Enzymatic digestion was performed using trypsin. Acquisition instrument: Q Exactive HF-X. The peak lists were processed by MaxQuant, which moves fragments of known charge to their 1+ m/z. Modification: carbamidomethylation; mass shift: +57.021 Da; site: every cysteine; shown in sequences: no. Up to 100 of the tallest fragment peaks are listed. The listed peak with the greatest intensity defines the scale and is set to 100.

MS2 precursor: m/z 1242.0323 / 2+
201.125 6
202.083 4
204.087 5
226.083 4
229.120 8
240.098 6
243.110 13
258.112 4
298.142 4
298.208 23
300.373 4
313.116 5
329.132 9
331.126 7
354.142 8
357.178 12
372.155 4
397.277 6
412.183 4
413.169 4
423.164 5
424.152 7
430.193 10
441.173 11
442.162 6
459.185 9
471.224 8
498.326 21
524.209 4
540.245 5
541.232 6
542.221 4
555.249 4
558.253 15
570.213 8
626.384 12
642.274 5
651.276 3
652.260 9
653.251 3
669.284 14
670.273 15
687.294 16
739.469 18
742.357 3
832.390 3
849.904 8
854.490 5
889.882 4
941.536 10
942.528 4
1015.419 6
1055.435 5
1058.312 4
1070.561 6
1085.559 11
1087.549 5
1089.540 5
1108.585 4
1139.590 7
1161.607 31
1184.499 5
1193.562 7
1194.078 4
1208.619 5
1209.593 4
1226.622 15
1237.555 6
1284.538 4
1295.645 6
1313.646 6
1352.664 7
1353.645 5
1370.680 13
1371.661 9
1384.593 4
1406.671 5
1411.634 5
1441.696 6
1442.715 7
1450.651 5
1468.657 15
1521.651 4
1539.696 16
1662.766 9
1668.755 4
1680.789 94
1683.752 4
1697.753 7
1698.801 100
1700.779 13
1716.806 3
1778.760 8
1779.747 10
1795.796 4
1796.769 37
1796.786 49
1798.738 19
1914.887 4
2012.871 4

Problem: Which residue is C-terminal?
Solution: Lysine, i.e. K.

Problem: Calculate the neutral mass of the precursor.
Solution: With 1.00728 as the proton mass, (m/z − 1.00728) × 2 = 2482.050 Da.

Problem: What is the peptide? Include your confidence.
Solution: VEQNSEPCAGSSS[Phospho]ESDLQTVFK[Label:2H(4)]
Reliability: strong
Lower-ranked matches: VEQNSEPCAGSS[Phospho]SESDLQTVFK[Label:2H(4)] (very weak)

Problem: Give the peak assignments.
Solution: 201.125 is a_2, 202.083 is int(NS), 229.120 is b_2, 240.098 is int(EQ-H2O), 243.110 is int(QN), 258.112 is int(EQ), 298.208 is y_2, 313.116 is int(NSE-H2O), 331.126 is int(NSE), 354.142 is int(EQN-H2O), 357.178 is b_3, 372.155 is int(EQN), 397.277 is y_3, 459.185 is int(EQNS), 471.224 is b_4, 498.326 is y_4, 540.245 is b_5-H2O, 541.232 is b_5-NH3, 558.253 is b_5, 626.384 is y_5, 669.284 is b_6-H2O, 670.273 is b_6-NH3, 687.294 is b_6, 739.469 is y_6, 849.904 is y_16-H3PO4++, 854.490 is y_7, 889.882 is y_16-H2O++, 941.536 is y_8, 1015.419 is b_9, 1055.435 is y_19-NH3++, 1070.561 is y_9, 1139.590 is y_10-H3PO4, 1226.622 is y_11-H3PO4, 1237.555 is y_10, 1313.646 is y_12-H3PO4, 1370.680 is y_13-H3PO4, 1411.634 is y_12, 1441.696 is y_14-H3PO4, 1450.651 is y_13-H2O, 1468.657 is y_13, 1539.696 is y_14, 1698.801 is y_16-H3PO4, 1778.760 is y_16-H2O, 1779.747 is y_16-NH3, 1796.769 is y_16, 1914.887 is y_18-H3PO4, 2012.871 is y_18

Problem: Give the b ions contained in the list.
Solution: b2, b3, b4, b5, b6 and b9.

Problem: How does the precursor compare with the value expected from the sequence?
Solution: Theoretical m/z = 1242.0327, thus error = -0.3 ppm.

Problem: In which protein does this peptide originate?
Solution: Putative E3 ubiquitin-protein ligase UBR7 (UBR7, Q8N806), residues 253 to 274.

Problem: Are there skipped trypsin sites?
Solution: None present.